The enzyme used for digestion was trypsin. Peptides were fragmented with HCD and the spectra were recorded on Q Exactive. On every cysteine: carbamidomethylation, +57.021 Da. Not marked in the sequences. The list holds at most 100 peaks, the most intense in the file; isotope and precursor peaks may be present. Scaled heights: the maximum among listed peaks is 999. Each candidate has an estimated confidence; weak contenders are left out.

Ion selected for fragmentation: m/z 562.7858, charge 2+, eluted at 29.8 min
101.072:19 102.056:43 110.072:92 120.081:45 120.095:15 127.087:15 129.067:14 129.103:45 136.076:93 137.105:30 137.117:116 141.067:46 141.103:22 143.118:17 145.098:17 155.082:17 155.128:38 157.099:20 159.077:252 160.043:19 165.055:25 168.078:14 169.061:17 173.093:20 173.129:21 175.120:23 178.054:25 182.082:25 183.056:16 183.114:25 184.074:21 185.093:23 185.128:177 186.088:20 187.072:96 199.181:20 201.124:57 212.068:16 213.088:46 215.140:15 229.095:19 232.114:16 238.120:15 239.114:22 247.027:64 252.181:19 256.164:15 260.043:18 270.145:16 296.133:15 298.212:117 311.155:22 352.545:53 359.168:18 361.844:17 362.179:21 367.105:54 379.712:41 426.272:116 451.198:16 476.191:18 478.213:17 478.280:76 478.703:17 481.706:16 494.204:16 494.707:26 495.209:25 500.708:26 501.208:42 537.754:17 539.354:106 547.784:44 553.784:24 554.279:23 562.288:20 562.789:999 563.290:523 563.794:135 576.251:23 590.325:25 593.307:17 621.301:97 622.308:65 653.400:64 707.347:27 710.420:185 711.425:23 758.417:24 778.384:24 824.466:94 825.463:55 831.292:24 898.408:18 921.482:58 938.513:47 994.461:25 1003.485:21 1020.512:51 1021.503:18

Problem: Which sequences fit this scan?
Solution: DANNGNLQLR(+10.01), probability 0.90

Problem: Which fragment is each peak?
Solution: imm Q (101.07) | a2 (159.08) | b2-18 (169.06) | y1 (185.13) | b2 (187.07) | y2 (298.21) | y3 (426.27) | y4 (539.35) | prec-18(2+) (553.78) | prec-17(2+) (554.28) | prec(2+) (562.79) | prec(2+) 13C (563.29) | prec(2+) 13C2 (563.79) | y5 (653.40) | y6 (710.42) | y6 13C (711.43) | y7 (824.47) | y7 13C (825.46) | y8-17 (921.48) | y8 (938.51)

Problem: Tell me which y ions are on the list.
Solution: y1, y2, y3, y4, y5, y6, y7 and y8.